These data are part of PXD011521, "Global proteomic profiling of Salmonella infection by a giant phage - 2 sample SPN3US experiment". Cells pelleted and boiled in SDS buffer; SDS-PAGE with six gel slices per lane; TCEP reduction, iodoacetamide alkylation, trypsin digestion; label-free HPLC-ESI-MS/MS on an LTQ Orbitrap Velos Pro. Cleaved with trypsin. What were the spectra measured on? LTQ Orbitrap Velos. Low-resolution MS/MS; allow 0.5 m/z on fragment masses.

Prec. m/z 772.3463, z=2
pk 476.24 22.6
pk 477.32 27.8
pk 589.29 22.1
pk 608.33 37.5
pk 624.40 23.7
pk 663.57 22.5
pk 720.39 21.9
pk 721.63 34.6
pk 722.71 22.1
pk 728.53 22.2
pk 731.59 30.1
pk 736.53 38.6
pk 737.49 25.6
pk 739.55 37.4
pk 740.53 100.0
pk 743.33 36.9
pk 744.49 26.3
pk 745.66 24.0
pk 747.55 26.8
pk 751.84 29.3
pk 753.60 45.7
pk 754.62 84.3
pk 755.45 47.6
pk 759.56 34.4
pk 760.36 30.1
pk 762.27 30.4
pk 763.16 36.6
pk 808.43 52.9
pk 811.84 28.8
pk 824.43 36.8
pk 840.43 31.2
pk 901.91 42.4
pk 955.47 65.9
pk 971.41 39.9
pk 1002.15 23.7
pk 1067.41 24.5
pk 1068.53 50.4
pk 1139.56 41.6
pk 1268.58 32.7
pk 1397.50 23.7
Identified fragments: 477.32 (y4+) | 624.40 (y5+ +M(+15.99)) | 824.43 (y7+ +SL) | 955.47 (y8+ +M) | 1068.53 (y9+ +L) | 1139.56 (y10+ +A) | 1268.58 (y11+ +E) | 476.24 (b4+) | 589.29 (b5+ +L) | 1067.41 (b9+) | 1397.50 (b12+ +QMA) | 720.39 (b6+ or y6-NH3+) | 763.16 (parent-H2O++)
Best hit: M(+15.99)QEALMSLM(+15.99)QMAK
Confidence: 65%
Other candidates: M(+15.99)QEALM(+15.99)SLMQMAK 35%
The peaks do not settle the modification site.
Measured neutral mass: 1542.678 Da